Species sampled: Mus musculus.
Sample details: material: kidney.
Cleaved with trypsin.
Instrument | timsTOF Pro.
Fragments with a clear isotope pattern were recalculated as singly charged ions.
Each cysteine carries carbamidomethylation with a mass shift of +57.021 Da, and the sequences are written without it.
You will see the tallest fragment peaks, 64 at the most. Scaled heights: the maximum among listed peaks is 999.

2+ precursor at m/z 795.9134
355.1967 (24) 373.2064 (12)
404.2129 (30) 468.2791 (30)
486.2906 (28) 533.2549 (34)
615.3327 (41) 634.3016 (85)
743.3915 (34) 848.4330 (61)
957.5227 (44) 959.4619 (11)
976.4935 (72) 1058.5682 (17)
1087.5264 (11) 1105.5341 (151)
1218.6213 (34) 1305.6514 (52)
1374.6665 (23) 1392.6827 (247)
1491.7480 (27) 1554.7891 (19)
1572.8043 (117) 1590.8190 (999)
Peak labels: 404.2129 (y(4)), 533.2549 (y(5)), 634.3016 (y(6)), 848.4330 (y(7)), 976.4935 (y(8)), 1105.5341 (y(9)), 1218.6213 (y(10)), 1305.6514 (y(11)), 1392.6827 (y(12)), 1491.7480 (y(13)), 373.2064 (b(4)), 486.2906 (b(5)), 615.3327 (b(6)), 743.3915 (b(7)), 957.5227 (b(8)), 1058.5682 (b(9)), 959.4619 (y(8)-NH3), 1087.5264 (y(9)-H2O), 1374.6665 (y(12)-H2O), 355.1967 (b(4)-H2O), 468.2791 (b(5)-H2O), 1590.8190 (parent)
Candidate: VVSSIEQK[hydroxyisobutyryl]TEGAEK (prob. 0.90)
Calculated monoisotopic mass: 1589.8148 Da; Observed mass: 1589.812 Da; Stretches of unproven order: G11-K14